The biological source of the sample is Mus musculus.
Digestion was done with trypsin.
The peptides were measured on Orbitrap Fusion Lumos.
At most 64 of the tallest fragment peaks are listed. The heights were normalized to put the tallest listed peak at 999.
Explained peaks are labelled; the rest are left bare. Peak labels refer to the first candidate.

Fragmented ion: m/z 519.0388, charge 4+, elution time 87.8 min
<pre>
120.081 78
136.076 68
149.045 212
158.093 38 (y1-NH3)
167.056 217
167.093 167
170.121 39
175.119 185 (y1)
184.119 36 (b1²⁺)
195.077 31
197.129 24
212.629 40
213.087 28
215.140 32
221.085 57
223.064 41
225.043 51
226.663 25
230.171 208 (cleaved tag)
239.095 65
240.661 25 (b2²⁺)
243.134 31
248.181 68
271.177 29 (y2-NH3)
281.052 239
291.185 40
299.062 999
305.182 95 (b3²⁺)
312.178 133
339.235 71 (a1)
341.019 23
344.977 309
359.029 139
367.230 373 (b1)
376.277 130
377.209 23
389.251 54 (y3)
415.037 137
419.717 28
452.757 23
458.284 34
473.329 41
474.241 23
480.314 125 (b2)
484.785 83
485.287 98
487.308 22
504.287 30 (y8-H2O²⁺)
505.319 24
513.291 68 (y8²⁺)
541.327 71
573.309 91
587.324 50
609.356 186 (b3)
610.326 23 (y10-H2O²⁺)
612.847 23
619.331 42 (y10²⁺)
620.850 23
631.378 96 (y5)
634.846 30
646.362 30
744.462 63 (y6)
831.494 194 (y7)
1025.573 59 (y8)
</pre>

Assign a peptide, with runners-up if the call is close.
(tmt)-HLEINPDH(cam)SIIETLR
Certainty: 0.90

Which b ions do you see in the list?
b1, b2 and b3.

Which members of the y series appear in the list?
y1, y3, y5, y6, y7, y8 and y10.

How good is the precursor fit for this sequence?
The deviation from the calculated m/z of 519.0377 is +2.1 ppm.